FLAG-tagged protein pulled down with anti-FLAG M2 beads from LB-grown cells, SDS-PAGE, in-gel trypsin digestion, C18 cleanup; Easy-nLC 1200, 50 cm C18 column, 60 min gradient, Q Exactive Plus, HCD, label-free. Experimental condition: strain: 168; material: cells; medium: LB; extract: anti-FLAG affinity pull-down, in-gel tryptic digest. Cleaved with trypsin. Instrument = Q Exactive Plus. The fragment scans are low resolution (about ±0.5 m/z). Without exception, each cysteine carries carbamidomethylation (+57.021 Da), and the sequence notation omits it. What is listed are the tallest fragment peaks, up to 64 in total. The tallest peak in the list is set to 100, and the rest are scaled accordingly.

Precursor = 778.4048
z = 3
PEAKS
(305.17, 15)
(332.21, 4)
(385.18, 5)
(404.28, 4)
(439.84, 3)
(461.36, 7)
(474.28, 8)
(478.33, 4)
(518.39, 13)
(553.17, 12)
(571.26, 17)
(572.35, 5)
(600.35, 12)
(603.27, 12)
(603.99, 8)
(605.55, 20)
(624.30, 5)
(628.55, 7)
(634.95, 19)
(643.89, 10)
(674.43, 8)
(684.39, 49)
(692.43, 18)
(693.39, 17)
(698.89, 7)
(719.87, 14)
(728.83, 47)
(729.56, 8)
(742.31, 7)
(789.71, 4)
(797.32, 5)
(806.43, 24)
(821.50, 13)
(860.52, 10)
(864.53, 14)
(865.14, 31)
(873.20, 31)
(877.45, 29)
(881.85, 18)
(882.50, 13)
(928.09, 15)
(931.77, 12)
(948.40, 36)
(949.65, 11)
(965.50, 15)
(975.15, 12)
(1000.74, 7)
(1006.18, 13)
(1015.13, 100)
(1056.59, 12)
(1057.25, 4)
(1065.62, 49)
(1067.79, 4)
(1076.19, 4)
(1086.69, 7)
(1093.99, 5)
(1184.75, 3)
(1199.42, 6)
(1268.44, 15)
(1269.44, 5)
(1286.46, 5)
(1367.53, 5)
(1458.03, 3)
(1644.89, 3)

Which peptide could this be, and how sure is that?
VTALSVGM[+15.9949]DPVLSVAANSSGGVTGK
Estimated probability: 0.99

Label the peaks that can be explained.
- 305.17: y3
- 404.28: y4
- 461.36: y5
- 518.39: y6
- 605.55: y7
- 692.43: y8
- 806.43: y9
- 877.45: y10
- 948.40: y11
- 624.30: y14^2
- 881.85: y19^2
- 931.77: y20^2
- 975.15: y21^2
- 385.18: b4
- 571.26: b6
- 628.55: b7
- 1086.69: b11
- 643.89: b13^2
- 728.83: b15^2
- 821.50: b17^2
- 865.14: b18^2
- 965.50: b21^2
- 1015.13: b22^2
- 1065.62: b23^2
- 1093.99: b24^2
- 860.52: y10-NH3
- 873.20: y19-H2O^2
- 634.95: b13-H2O^2
- 684.39: b14-H2O^2
- 719.87: b15-H2O^2
- 928.09: b20-H2O^2
- 1006.18: b22-H2O^2
- 1056.59: b23-H2O^2
- 600.35: b12^2 or a7
- 572.35: b6 M+1

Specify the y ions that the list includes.
y3, y4, y5, y6, y7, y8, y9, y10, y11, y14, y19, y20 and y21.

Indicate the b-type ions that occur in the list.
b4, b6, b7, b11, b13, b15, b17, b18, b21, b22, b23 and b24.